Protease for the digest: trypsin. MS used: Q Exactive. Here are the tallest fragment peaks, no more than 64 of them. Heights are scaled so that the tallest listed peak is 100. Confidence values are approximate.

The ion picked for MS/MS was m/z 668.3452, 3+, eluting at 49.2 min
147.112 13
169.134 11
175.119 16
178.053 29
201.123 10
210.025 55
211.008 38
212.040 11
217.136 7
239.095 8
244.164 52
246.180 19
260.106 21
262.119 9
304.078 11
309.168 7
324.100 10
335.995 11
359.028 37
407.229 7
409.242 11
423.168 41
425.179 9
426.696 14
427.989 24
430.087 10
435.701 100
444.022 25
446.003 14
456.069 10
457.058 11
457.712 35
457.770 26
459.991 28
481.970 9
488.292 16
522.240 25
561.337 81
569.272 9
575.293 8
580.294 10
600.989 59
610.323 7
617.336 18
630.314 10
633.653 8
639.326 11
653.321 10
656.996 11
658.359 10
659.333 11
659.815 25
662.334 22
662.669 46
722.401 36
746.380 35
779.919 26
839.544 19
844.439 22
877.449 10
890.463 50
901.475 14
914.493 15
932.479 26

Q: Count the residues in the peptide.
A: Its length is 17 residues.

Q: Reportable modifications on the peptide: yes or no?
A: No modification to report.

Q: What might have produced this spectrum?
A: SDLEDKRQVSVEEAKNR
Certainty: high, 99%
Lower-ranked matches: none found

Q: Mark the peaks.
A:
ion	m/z
y1	175.119
y5 2+	309.168
y4	488.292
y15 3+	600.989
y5	617.336
y11 2+	658.359
prec-H2O 3+	662.334
prec-NH3 3+	662.669
y12 2+	722.401
y6	746.380
y13 2+	779.919
y14 2+	844.439
y8	932.479